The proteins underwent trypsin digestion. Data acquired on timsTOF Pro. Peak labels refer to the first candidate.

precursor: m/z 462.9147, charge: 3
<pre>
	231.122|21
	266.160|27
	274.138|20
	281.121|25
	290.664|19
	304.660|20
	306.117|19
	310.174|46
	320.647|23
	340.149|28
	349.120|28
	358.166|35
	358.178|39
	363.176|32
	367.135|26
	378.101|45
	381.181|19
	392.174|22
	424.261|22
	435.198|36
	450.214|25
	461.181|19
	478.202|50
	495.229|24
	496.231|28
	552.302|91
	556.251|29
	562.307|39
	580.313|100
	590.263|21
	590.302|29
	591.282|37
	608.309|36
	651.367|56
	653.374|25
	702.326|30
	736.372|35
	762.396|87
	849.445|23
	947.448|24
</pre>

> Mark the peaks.
310.174 [y2]; 552.302 [y4]; 651.367 [y5]; 266.160 [b2]; 381.181 [b3]; 495.229 [b4]; 608.309 [b5]; 304.660 [b5++]; 736.372 [b6]; 762.396 [y6-NH3]; 363.176 [b3-H2O]; 478.202 [b4-NH3]; 590.302 [b5-H2O]; 591.282 [b5-NH3]; 947.448 [b8-NH3]; 580.313 [a5]; 367.135 [internal HDN]

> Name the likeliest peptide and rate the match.
* KHDNLQVELYK	0.99